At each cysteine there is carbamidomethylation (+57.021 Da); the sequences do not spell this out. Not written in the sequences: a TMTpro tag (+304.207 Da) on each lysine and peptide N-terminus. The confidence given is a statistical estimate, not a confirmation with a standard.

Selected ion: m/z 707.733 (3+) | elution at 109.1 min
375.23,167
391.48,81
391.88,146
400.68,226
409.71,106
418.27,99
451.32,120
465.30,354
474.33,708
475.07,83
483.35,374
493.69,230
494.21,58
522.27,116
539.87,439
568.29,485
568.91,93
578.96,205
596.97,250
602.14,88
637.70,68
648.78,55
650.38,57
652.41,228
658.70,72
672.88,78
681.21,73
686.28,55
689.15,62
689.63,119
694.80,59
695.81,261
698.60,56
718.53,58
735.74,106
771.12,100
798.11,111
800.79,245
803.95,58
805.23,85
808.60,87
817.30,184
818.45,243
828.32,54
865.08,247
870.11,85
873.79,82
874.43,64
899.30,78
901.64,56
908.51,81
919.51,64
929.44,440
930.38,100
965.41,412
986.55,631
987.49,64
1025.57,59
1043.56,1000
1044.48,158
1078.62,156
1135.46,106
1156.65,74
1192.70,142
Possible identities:
- LPTTTFIGGPENTLSLR (99%)
Formula: C89[13C]7H158N22[15N]2O29; Calculated mass: 2120.1802 Da; Cleavages seen: 9 of 16; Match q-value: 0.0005; Protein match: 2-oxoglutarate dehydrogenase-like, mitochondrial (Ogdhl, E9Q7L0); Protein's organism: Mus musculus; Observed mass: 2120.177 Da; Order not fixed by the main ion series: P10-T13, S15-R17
Ion assignments: 375.23 [y3+]; 929.44 [y8+]; 465.30 [y8++]; 986.55 [y9+]; 493.69 [y9++]; 1043.56 [y10+]; 522.27 [y10++]; 1156.65 [y11+]; 578.96 [y11++]; 652.41 [y12++]; 803.95 [y15++]; 418.27 [b1+]; 818.45 [b5+]; 483.35 [b6++]; 1078.62 [b7+]; 539.87 [b7++]; 568.29 [b8++]; 1192.70 [b9+]; 596.97 [b9++]; 817.30 [b13++]; 686.28 [y6-NH3+]; 1025.57 [y10-H2O+]; 808.60 [b13-H2O++]; 865.08 [b14-H2O++]; 908.51 [b15-H2O++]; 965.41 [b6+ or b16-H2O++]; 930.38 [y8+ iso1]; 987.49 [y9+ iso1]; 1044.48 [y10+ iso1]

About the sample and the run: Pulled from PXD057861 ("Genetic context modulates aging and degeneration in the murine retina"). In terms of species, the sample is from Mus musculus. Proteomics part of a multi-omics study of retinal aging across nine genetically diverse mouse strains (C57BL/6J, 129S1/SvImJ, NZO/HlLtJ, WSB/EiJ, CAST/EiJ, PWK/PhJ, NOD/ShiLtJ, A/J, BALB/cJ) at 4, 12 and 18+ months in both sexes. Retinal samples were randomized into TMTpro 16-plex multiplexes with a pooled carrier channel, so each run mixes strains and ages. Sample conditions: material: retina; mixed conditions: nine mouse strains at 4, 12 and 18 months, both sexes, plus pooled carrier channel. The digesting enzyme was trypsin. Fragmentation by CID; spectra measured on Orbitrap Eclipse. Fragment m/z values are accurate only to about 0.5.